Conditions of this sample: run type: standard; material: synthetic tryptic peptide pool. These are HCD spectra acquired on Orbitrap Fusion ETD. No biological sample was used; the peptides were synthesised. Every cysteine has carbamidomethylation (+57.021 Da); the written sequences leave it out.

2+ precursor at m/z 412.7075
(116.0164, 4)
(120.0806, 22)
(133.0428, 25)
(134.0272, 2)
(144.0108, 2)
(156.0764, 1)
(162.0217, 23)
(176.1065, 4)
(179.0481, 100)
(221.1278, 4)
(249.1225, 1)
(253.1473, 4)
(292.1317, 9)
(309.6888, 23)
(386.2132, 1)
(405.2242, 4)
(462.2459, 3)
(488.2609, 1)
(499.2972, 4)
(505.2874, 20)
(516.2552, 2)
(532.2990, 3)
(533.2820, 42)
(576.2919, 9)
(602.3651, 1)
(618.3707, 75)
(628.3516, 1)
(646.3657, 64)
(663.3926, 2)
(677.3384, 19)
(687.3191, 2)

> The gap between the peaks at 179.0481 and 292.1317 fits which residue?
The separation is 113.0836, consistent with leucine or isoleucine (L/I) at residue mass 113.0841.

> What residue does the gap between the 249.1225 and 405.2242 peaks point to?
A gap of 156.1017 fits arginine (R), residue mass 156.1011.

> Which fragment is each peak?
y1 = 179.0481 | y2 = 292.1317 | y5 = 576.2919 | y6 = 677.3384 | b2 = 249.1225 | b3 = 405.2242 | b4 = 462.2459 | b5 = 533.2820 | b6 = 646.3657 | b5-NH3 = 516.2552 | b6-H2O = 628.3516 | a2 = 221.1278 | a5 = 505.2874 | a6 = 618.3707 | int TRGA = 386.2132 | immonium F = 120.0806 | immonium C(cam) = 133.0428

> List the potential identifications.
FTRGALC
Certainty: secure

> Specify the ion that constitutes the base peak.
The m/z 179.0481 peak is y1, meaning the last residue (C), charge 1+.

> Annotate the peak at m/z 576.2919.
m/z 576.2919 is y5: the last 5 residues (RGALC), charge 1+.